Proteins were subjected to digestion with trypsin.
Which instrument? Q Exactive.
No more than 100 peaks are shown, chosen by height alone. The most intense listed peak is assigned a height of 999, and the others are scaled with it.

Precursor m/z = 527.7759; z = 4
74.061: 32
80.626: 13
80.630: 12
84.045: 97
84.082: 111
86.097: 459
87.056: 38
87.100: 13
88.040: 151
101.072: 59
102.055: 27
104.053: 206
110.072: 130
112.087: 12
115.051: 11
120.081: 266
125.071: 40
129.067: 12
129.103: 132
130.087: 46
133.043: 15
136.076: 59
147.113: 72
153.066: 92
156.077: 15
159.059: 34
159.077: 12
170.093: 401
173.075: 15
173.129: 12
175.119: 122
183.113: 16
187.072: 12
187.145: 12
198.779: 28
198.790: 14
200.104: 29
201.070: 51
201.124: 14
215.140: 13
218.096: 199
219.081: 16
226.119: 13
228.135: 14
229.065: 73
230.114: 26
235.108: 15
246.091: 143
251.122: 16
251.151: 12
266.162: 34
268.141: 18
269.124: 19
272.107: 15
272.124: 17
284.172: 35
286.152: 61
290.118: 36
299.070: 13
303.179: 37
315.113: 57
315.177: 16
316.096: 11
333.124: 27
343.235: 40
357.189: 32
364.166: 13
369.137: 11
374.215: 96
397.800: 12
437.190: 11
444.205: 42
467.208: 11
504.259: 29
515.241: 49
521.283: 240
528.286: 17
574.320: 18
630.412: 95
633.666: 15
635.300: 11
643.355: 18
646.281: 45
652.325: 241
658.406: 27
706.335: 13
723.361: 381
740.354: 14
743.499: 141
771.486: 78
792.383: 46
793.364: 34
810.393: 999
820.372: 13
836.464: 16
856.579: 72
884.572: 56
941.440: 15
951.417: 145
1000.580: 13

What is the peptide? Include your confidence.
- IRKPYLITQSDFMAC(+57.02)HK - 99%

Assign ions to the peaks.
86.097 -> immonium L/I, 120.081 -> immonium F, 104.053 -> immonium M, 88.040 -> immonium D, 743.499 -> a6, 129.103 -> y1-H2O, 110.072 -> immonium H, 84.082 -> immonium K-NH3, 84.045 -> immonium Q-NH3, 630.412 -> a5, 771.486 -> b6, 856.579 -> a7, 147.113 -> y1, 136.076 -> immonium Y, 101.072 -> immonium Q, 884.572 -> b7, 515.241 -> y4, 130.087 -> y1-NH3, 646.281 -> y5, 444.205 -> y3, 284.172 -> y2, 266.162 -> y2-H2O, 74.061 -> y1++, 658.406 -> b5, 133.043 -> immonium C(cam), 87.100 -> immonium L/I iso1, 112.087 -> immonium R-NH3, 369.137 -> int. AC(+57.02)H

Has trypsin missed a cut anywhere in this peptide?
1 in total, after R2.

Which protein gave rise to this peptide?
Putative 2-oxoacid-flavodoxin fused oxidoreductase:conserved protein 4Fe-4S cluster binding protein (ydbK, A0A0B7GX55, Treponema phagedenis), residues 482 to 498; number of other genes with the same peptide: 1.